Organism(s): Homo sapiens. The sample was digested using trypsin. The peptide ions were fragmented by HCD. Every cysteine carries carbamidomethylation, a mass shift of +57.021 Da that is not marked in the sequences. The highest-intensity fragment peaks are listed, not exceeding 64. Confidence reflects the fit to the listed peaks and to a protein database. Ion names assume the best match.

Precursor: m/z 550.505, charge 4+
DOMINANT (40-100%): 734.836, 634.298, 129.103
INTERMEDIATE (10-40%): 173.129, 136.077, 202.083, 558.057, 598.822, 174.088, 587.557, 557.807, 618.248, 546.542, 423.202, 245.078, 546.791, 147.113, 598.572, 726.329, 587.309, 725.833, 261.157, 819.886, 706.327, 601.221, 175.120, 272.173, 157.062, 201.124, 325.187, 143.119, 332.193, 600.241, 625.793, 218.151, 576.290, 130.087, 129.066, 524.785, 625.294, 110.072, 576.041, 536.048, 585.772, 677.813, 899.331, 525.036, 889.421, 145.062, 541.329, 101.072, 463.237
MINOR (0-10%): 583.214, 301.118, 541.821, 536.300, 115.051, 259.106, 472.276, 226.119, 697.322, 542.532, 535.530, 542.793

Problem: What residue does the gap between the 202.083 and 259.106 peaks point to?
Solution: That is a gap of 57.023, so it matches glycine (G) (residue mass 57.021).

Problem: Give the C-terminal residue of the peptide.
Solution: K, that is, lysine.

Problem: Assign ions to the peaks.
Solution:
y1	147.113
y2	261.157
y3	332.193
y4	463.237
y8	889.421
y11++	585.772
y12++	634.298
y12+++	423.202
y13++	677.813
y14++	706.327
y15++	734.836
y17++	819.886
b2	202.083
b3	259.106
b7	618.248
y1-H2O	129.103
y1-NH3	130.087
y12-H2O++	625.294
y12-NH3++	625.793
y14-H2O++	697.322
y15-H2O++	725.833
y15-NH3++	726.329
b7-H2O	600.241
b7-NH3	601.221
a2	174.088
internal GG	115.051
internal SG	145.062
Q immonium	101.072
H immonium	110.072

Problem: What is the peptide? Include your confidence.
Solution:
1. NSGSSQGLGGSPGSHSHTTMANK, probability 99%